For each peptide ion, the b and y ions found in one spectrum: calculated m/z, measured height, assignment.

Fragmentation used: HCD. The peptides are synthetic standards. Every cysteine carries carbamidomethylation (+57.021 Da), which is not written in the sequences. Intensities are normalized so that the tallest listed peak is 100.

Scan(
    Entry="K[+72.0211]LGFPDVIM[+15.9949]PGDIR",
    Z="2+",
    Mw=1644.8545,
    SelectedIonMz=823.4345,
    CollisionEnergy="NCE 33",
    peakList=[(175.119, 98, "y_1"), (288.203, 100, "y_2"), (314.207, 15, "b_2"), (371.229, 17, "b_3"), (409.215, 22, "y_7(2+)"), (615.350, 49, "b_5"), (704.340, 8, "y_6"), (1128.572, 10, "y_10")]
)

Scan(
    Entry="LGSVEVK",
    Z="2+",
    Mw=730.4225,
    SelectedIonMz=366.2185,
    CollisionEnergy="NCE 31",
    peakList=[(147.113, 15, "y_1"), (171.113, 16, "b_2"), (246.181, 11, "y_2"), (258.145, 1, "b_3"), (281.166, 1, "y_5(2+)"), (357.213, 4, "b_4"), (375.224, 1, "y_3"), (474.292, 5, "y_4"), (486.256, 1, "b_5"), (561.324, 100, "y_5"), (585.324, 1, "b_6")]
)

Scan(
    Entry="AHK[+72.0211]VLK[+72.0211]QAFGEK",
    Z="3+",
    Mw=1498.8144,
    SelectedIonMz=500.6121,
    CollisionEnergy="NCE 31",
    peakList=[(105.055, 1, "b_2(2+)"), (147.113, 100, "y_1"), (209.103, 6, "b_2"), (240.626, 2, "y_4(2+)"), (276.155, 7, "y_2"), (333.177, 19, "y_3"), (409.219, 19, "b_3"), (411.248, 10, "b_6(2+)"), (475.277, 3, "b_7(2+)"), (480.245, 25, "y_4"), (508.288, 27, "b_4"), (551.282, 36, "y_5"), (621.372, 23, "b_5"), (646.366, 4, "y_10(2+)"), (679.341, 24, "y_6"), (821.488, 5, "b_6"), (879.457, 7, "y_7"), (949.547, 1, "b_7"), (1020.584, 2, "b_8")]
)

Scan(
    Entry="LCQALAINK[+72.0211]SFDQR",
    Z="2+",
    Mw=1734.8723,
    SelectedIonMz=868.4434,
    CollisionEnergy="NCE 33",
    peakList=[(175.119, 25, "y_1"), (303.178, 80, "y_2"), (418.204, 7, "y_3"), (473.218, 13, "b_4"), (565.273, 9, "y_4"), (652.305, 17, "y_5"), (852.421, 15, "y_6"), (966.464, 60, "y_7"), (1079.548, 59, "y_8"), (1150.585, 100, "y_9"), (1263.669, 48, "y_10"), (1334.706, 39, "y_11"), (1462.765, 21, "y_12")]
)

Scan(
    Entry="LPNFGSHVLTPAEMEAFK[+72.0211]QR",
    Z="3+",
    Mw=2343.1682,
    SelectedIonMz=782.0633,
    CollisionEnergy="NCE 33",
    peakList=[(175.119, 29, "y_1"), (211.144, 13, "b_2"), (303.178, 16, "y_2"), (325.187, 9, "b_3"), (325.685, 2, "y_4(2+)"), (361.203, 3, "y_5(2+)"), (377.188, 33, "b_7(2+)"), (426.722, 33, "b_8(2+)"), (472.255, 3, "b_4"), (483.264, 9, "b_9(2+)"), (503.294, 37, "y_3"), (533.788, 8, "b_10(2+)"), (582.314, 5, "b_11(2+)"), (616.309, 5, "b_6"), (617.833, 6, "b_12(2+)"), (639.811, 25, "y_10(2+)"), (650.362, 57, "y_4"), (682.354, 13, "b_13(2+)"), (690.335, 5, "y_11(2+)"), (721.399, 93, "y_5"), (753.368, 33, "b_7"), (812.395, 4, "b_15(2+)"), (850.442, 78, "y_6"), (852.436, 41, "b_8"), (965.520, 23, "b_9"), (981.482, 76, "y_7"), (1021.506, 6, "b_18(2+)"), (1066.568, 38, "b_10"), (1110.525, 55, "y_8"), (1116.049, 3, "y_19(2+)"), (1181.562, 42, "y_9"), (1234.658, 4, "b_12"), (1278.615, 100, "y_10"), (1363.700, 8, "b_13"), (1379.662, 17, "y_11"), (1492.746, 12, "y_12"), (1494.741, 4, "b_14"), (1591.815, 3, "y_13")]
)

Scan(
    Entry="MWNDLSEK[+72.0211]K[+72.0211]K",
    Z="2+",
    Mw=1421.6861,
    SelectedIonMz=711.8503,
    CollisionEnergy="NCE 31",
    peakList=[(147.113, 39, "y_1"), (318.127, 84, "b_2"), (347.229, 45, "y_2"), (382.213, 1, "y_5(2+)"), (432.170, 30, "b_3"), (496.269, 1, "y_7(2+)"), (547.197, 21, "b_4"), (547.345, 32, "y_3"), (638.798, 2, "b_9(2+)"), (660.281, 8, "b_5"), (676.388, 25, "y_4"), (763.420, 74, "y_5"), (876.356, 1, "b_7"), (876.504, 35, "y_6"), (991.531, 45, "y_7"), (1076.472, 1, "b_8"), (1105.573, 100, "y_8"), (1291.653, 15, "y_9")]
)

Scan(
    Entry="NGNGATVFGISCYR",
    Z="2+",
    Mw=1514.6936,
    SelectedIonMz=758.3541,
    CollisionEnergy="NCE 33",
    peakList=[(172.072, 30, "b_2"), (175.119, 98, "y_1"), (338.182, 20, "y_2"), (343.136, 15, "b_4"), (585.245, 22, "y_4"), (755.350, 51, "y_6"), (902.419, 100, "y_7"), (1001.487, 38, "y_8"), (1102.535, 38, "y_9")]
)